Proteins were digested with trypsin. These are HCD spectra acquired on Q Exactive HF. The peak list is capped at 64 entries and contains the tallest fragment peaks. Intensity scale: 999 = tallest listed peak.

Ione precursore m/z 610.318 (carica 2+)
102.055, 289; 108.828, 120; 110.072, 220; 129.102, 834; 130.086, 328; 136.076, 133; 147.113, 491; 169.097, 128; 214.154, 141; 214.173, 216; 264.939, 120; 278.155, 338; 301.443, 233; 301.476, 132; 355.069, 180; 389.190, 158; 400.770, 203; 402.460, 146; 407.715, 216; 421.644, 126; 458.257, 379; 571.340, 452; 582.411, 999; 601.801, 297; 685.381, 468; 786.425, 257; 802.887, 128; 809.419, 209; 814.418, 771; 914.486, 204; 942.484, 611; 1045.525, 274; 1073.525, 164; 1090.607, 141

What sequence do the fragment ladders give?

The precursor has m/z 610.318 and charge 2+, which gives a neutral mass of 1218.621 Da.

b ladder, starting at 1.007 for a proton, read from the N-terminus:
b? 458.257: +457.250 = a stretch that the mass alone does not identify
b? 571.340: +113.083 = L/I
b? 685.381: +114.041 = N
b? 814.418: +129.037 = E
b? 942.484: +128.066 = Q
b? 1073.525: +131.041 = M
Final b -> MH+ less water: 128.09 = K

Partial sequence: [457.250 Da]LNEQMK. I and L are not distinguished.

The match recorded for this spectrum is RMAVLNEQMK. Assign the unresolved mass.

Gap 457.250 -> RMAV (457.247)
The peptide's calculated mass is 1218.621 Da.

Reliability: very high, 99%
Peak annotations: y1 (147.113); y2 (278.155); b4 (458.257); b5 (571.340); b6 (685.381); b7 (814.418); b7 2+ (407.715); b8 (942.484); b9 (1073.525); y1-H2O (129.102); y1-NH3 (130.086); y3-NH3 (389.190); y8-H2O (914.486); y9-H2O (1045.525); a7 (786.425); precursor-NH3 2+ (601.801); imm. E (102.055)